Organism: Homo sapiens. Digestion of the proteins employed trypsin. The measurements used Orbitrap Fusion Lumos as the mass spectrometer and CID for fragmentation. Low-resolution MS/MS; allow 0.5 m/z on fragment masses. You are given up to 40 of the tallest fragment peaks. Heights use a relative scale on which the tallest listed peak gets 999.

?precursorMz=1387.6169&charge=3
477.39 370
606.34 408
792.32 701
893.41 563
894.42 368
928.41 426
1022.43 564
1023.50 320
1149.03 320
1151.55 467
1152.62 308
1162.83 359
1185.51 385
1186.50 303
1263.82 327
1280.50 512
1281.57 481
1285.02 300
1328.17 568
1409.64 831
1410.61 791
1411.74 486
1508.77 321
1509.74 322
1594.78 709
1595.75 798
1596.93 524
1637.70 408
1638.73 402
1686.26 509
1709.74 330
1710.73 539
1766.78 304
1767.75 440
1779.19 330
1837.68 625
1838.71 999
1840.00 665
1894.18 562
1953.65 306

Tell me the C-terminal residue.
Lysine [K].

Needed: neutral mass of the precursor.
The expression (m/z − 1.00728) × 3 evaluates to 4159.829 Da.

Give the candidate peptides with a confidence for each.
(ac)-ADIDNK(tmt)EQS(ph)ELDQDLDDVEEVEEEETGEETK(tmt) (99%)

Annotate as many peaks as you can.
{"y2": 477.39, "y3": 606.34, "y5": 792.32, "y6": 893.41, "y6 isotope": 894.42, "b6": 928.41, "y7": 1022.43, "y7 isotope": 1023.50, "y8": 1151.55, "y8 isotope": 1152.62, "y18^2+": 1162.83, "b8": 1185.51, "b8 isotope": 1186.50, "y9": 1280.50, "y9 isotope": 1281.57, "y10": 1409.64, "y10 isotope": 1410.61, "y11": 1508.77, "y11 isotope": 1509.74, "b11": 1594.78, "b11 isotope": 1595.75, "y12": 1637.70, "y12 isotope": 1638.73, "b12": 1709.74, "y13": 1766.78, "b13": 1837.68}

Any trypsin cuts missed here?
The number of missed sites is 1: after K6.

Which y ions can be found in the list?
y2, y3, y5, y6, y7, y8, y9, y10, y11, y12, y13 and y18.

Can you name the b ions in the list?
b6, b8, b11, b12 and b13.

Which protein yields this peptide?
Nucleosome assembly protein 1-like 1 (NAP1L1, P55209), residues 2 to 32.